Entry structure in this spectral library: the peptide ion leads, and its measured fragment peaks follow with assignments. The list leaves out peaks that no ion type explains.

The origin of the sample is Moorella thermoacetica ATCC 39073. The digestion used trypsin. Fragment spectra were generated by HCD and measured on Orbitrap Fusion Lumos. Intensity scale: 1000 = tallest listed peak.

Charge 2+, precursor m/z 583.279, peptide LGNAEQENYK
[129.103,616] <y1-H2O>
[130.087,224] <y1-NH3>
[136.076,425] <imm Y>
[143.118,285] <a2>
[147.113,517] <y1>
[158.093,329] <internal-NA-CO>
[171.113,422] <b2>
[172.072,127] <internal-GN>
[186.087,190] <internal-NA>
[201.087,143] <internal-AE>
[243.110,167] <internal-GNA>
[285.155,584] <b3>
[310.175,337] <y2>
[356.194,126] <b4>
[407.197,139] <y3-NH3>
[424.219,670] <y3>
[535.252,124] <y4-H2O>
[553.264,430] <y4>
[574.775,192] <prec-NH3++>
[663.317,176] <y5-H2O>
[664.301,430] <y5-NH3>
[681.318,629] <y5>
[792.358,257] <y6-H2O>
[810.365,928] <y6>
[881.401,665] <y7>
[978.427,153] <y8-NH3>
[995.457,242] <y8>
[1035.441,423] <y9-NH3>
[1052.464,1000] <y9>
Confidence: confident

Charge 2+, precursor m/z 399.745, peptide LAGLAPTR
[141.103,25] <internal-AP-CO>
[143.118,117] <internal-GL-CO>
[157.134,365] <a2>
[158.093,44] <y1-NH3>
[169.098,30] <internal-AP>
[171.113,88] <internal-GL>
[175.119,248] <y1>
[181.097,37] <internal-PT-H2O>
[185.129,199] <b2>
[199.108,51] <internal-PT>
[214.119,19] <y4-NH3++>
[242.150,198] <b3>
[252.134,35] <internal-APT-H2O>
[259.140,27] <y2-NH3>
[270.146,23] <internal-APT>
[313.188,48] <internal-AGLA>
[355.210,17] <y3-H2O>
[356.193,232] <y3-NH3>
[373.220,245] <y3>
[427.229,63] <y4-NH3>
[444.257,346] <y4>
[557.341,84] <y5>
[597.336,30] <y6-NH3>
[614.362,1000] <y6>
[685.399,571] <y7>
Confidence: confident